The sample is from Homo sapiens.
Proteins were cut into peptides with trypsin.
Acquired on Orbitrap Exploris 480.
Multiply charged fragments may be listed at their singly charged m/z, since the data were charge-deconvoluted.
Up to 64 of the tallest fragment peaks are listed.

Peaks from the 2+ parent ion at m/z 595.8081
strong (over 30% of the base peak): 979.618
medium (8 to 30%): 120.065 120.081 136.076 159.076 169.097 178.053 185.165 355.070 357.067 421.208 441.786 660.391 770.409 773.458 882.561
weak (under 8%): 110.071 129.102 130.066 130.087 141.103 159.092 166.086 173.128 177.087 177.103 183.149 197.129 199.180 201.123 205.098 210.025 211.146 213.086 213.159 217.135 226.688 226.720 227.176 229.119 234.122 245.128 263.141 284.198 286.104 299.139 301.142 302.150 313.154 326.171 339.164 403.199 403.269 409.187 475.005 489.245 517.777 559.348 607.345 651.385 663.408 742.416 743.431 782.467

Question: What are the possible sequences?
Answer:
* APLPDLYPFGT (99%)

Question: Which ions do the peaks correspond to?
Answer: 120.065 (y1+); 177.087 (y2+); 421.208 (y4+); 169.097 (b2+); 607.345 (b6+); 770.409 (b7+); 159.076 (y2-H2O+); 403.199 (y4-H2O+); 141.103 (a2+); 742.416 (a7+); 302.150 (int(PFG)); 326.171 (int(LPD)); 120.081 (Imm-F); 136.076 (Imm-Y)

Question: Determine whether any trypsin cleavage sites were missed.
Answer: None present.

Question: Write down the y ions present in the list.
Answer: y1, y2 and y4.

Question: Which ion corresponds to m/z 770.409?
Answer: The signal at m/z 770.409 is annotated b7+: the first 7 residues (APLPDLY), charge 1+.